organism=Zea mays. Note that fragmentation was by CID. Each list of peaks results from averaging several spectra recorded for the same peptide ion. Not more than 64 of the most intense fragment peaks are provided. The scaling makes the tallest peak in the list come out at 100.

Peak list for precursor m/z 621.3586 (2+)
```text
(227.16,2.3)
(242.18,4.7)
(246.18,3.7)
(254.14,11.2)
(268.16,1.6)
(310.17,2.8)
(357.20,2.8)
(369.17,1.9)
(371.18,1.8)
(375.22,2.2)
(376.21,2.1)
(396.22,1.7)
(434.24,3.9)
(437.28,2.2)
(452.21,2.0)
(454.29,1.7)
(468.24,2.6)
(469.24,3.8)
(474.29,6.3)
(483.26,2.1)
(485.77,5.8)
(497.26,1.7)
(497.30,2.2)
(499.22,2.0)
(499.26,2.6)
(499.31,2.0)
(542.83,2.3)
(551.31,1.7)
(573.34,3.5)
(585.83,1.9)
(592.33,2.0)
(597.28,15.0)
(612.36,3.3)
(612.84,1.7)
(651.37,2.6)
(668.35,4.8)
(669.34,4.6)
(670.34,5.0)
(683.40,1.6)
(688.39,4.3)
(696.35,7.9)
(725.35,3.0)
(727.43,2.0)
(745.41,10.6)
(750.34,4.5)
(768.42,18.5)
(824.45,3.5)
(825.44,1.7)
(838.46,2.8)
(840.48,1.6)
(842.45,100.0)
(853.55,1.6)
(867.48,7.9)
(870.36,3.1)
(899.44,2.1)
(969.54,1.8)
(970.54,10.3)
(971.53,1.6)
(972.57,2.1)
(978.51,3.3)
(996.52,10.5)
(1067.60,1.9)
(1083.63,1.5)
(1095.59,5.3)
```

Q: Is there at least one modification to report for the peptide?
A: No, there is none to report.

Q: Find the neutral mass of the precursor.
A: From (m/z − 1.00728) × 2 we get 1240.703 Da.

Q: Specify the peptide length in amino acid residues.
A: A total of 12 residues.

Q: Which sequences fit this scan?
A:
- ASLKPGDVVEVK, probability 0.99

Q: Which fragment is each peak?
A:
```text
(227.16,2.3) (unknown)
(242.18,4.7) (int(LK))
(246.18,3.7) (y2)
(254.14,11.2) (b3-H2O)
(268.16,1.6) (unknown)
(310.17,2.8) (unknown)
(357.20,2.8) (y3-H2O)
(369.17,1.9) (unknown)
(371.18,1.8) (int(GDVV))
(375.22,2.2) (y3)
(376.21,2.1) (unknown)
(396.22,1.7) (unknown)
(434.24,3.9) (b9(2+))
(437.28,2.2) (unknown)
(452.21,2.0) (unknown)
(454.29,1.7) (unknown)
(468.24,2.6) (int(PGDVV))
(469.24,3.8) (unknown)
(474.29,6.3) (y4)
(483.26,2.1) (unknown)
(485.77,5.8) (y9(2+))
(497.26,1.7) (unknown)
(497.30,2.2) (b5)
(499.22,2.0) (unknown)
(499.26,2.6) (unknown)
(499.31,2.0) (unknown)
(542.83,2.3) (unknown)
(551.31,1.7) (unknown)
(573.34,3.5) (y5)
(585.83,1.9) (y11(2+))
(592.33,2.0) (unknown)
(597.28,15.0) (int(PGDVVE))
(612.36,3.3) (precursor-H2O(2+))
(612.84,1.7) (precursor-NH3(2+))
(651.37,2.6) (unknown)
(668.35,4.8) (unknown)
(669.34,4.6) (b7)
(670.34,5.0) (unknown)
(683.40,1.6) (unknown)
(688.39,4.3) (y6)
(696.35,7.9) (unknown)
(725.35,3.0) (unknown)
(727.43,2.0) (unknown)
(745.41,10.6) (y7)
(750.34,4.5) (unknown)
(768.42,18.5) (b8)
(824.45,3.5) (y8-H2O)
(825.44,1.7) (y8-NH3)
(838.46,2.8) (unknown)
(840.48,1.6) (unknown)
(842.45,100.0) (y8)
(853.55,1.6) (unknown)
(867.48,7.9) (b9)
(870.36,3.1) (unknown)
(899.44,2.1) (unknown)
(969.54,1.8) (unknown)
(970.54,10.3) (y9)
(971.53,1.6) (y9 iso1)
(972.57,2.1) (unknown)
(978.51,3.3) (b10-H2O)
(996.52,10.5) (b10)
(1067.60,1.9) (a11)
(1083.63,1.5) (y10)
(1095.59,5.3) (b11)
```

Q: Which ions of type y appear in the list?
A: y2, y3, y4, y5, y6, y7, y8, y9, y10 and y11.